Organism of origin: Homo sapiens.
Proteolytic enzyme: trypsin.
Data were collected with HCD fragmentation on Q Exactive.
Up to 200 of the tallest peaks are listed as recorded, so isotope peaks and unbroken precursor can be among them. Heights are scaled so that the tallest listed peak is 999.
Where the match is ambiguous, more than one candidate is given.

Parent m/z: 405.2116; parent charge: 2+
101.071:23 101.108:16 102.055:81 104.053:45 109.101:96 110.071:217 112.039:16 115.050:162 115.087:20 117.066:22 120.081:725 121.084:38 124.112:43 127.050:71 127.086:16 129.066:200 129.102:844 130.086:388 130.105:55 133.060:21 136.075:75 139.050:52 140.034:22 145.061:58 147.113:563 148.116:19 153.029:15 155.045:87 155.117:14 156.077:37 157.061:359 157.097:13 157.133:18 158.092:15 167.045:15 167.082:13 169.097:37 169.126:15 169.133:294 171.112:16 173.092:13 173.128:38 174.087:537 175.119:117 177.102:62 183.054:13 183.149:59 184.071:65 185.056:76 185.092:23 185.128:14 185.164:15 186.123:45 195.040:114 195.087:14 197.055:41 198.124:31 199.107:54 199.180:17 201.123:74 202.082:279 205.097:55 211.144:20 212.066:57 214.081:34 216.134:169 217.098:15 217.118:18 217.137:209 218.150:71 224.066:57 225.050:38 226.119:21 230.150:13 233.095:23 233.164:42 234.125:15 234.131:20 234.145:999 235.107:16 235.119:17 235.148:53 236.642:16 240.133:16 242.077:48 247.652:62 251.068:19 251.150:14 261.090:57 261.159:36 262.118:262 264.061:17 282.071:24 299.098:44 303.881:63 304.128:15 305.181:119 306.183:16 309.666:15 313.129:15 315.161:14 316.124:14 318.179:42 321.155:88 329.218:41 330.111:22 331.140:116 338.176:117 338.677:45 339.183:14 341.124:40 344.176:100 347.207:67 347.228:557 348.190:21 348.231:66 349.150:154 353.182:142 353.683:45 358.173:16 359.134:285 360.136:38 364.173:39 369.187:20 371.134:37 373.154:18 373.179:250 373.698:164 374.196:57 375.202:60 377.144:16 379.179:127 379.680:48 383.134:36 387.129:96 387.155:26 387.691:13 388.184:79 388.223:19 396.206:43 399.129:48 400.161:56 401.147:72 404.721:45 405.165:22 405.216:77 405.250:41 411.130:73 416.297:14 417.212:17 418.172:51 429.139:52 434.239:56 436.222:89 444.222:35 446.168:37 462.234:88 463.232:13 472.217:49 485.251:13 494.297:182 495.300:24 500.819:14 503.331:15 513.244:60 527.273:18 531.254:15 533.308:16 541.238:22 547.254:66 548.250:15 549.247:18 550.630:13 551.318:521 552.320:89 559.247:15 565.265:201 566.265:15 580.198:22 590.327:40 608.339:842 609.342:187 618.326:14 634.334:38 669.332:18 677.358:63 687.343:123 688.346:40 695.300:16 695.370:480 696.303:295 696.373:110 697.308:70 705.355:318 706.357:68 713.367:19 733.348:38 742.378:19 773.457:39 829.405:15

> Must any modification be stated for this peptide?
The answer is no.

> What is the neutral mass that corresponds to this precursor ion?
808.409 Da, calculated as (m/z − 1.00728) × 2.

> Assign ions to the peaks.
234.145 y2
129.102 y1-H2O
608.339 y6
120.081 imm. F
147.113 y1
347.228 y3
174.087 a2
551.318 y5
695.370 y7
130.086 y1-NH3
202.082 b2
262.118 GGF internal
609.342 y6 isotope
494.297 y4
216.134 y2-H2O
115.050 GG internal
349.150 SGGF internal
696.373 y7 isotope
552.320 y5 isotope
405.216 GFLS internal
185.056 b2-NH3
201.123 LS internal
127.050 SG-H2O internal
348.231 y3 isotope
184.071 b2-H2O
677.358 y7-H2O
177.102 GF-CO internal
247.652 y4 2+
375.202 GGFL internal
145.061 SG internal
130.105 y1-H2O isotope
205.097 GF internal
235.148 y2 isotope
242.077 b3-NH3
299.098 b4-NH3
396.206 p-H2O 2+
318.179 GFL internal
233.164 FL-CO internal
329.218 y3-H2O
590.327 y6-H2O
121.084 imm. F isotope
173.128 LS-CO internal
446.168 b5-NH3
261.159 FL internal
495.300 y4 isotope
117.066 SG-CO internal
348.190 y7 2+
148.116 y1 isotope
217.118 y2-NH3
533.308 y5-H2O
101.108 imm. K
559.247 b6-NH3
316.124 b4

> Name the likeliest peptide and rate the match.
NSGGFLSK
Match probability: 0.99
Alternatives: none close